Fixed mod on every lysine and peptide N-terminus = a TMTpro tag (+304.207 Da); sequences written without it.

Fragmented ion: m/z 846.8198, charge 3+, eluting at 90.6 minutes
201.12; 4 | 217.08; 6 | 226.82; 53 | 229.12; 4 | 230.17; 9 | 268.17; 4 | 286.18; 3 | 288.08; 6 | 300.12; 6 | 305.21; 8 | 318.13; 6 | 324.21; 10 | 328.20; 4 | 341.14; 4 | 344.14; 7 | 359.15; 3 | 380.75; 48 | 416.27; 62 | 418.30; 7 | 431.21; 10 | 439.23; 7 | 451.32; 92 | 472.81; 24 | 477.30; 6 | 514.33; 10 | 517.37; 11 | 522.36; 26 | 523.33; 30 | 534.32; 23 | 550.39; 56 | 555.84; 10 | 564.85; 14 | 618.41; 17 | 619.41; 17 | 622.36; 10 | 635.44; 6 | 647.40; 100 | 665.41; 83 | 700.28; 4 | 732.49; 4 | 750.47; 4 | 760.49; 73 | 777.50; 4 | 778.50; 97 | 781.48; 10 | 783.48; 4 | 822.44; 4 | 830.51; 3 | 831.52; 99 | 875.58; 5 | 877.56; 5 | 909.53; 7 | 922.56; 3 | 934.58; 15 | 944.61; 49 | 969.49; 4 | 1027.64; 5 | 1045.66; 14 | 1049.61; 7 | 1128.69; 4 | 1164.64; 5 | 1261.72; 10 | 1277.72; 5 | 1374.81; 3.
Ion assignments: 451.32 is y1, 550.39 is y2, 665.41 is y3, 778.50 is y4, 877.56 is y5, 934.58 is y6, 1049.61 is y7, 1164.64 is y8, 1277.72 is y9, 477.30 is b2, 534.32 is b3, 647.40 is b4, 760.49 is b5, 831.52 is b6, 944.61 is b7, 1045.66 is b8, 1261.72 is b10, 1374.81 is b11, 324.21 is y3-H2O^2, 380.75 is y4-H2O^2, 1027.64 is b8-H2O, 1128.69 is b9-H2O, 619.41 is a4, 732.49 is a5, 201.12 is internal-DL-CO, 217.08 is internal-TD, 229.12 is internal-DL, 268.17 is internal-ALT-H2O, 286.18 is internal-ALT, 288.08 is internal-DDG, 300.12 is internal-TTD-H2O, 318.13 is internal-TTD, 344.14 is internal-DLD, 431.21 is internal-LTTD, 305.21 is intact tag
Peptide matches: {"TAGIIALTTDLDDGVIDVK": "very strong"}
PTMs: only the fixed ones; Cleavages seen: 16 of 18; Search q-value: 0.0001; Protein: DNA gyrase subunit A (gyrA, Q6MRR7); Location: 635-653; Taxon: Bdellovibrio bacteriovorus; Observed mass: 2537.438 Da; Order not shown by the fragments: T1-A2, T9-D10
Likely co-fragmented peptide: LVTYQTDANGQPVNQILVEAATDIAK (4+), giving 517.37 is b2, 522.36 is y2, 618.41 is b3, 635.44 is y3, 750.47 is y4, 781.48 is b4, 909.53 is b5, 922.56 is y6

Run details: The sample was sourced from Bdellovibrio bacteriovorus HD100. Recorded for this sample: strain: HD100 and K-12 MG1655; material: cell pellet; genotype: wild type; medium: Ca/HEPES buffer. The peptides result from digestion with trypsin. Measurements were performed with Orbitrap Fusion Lumos as the instrument.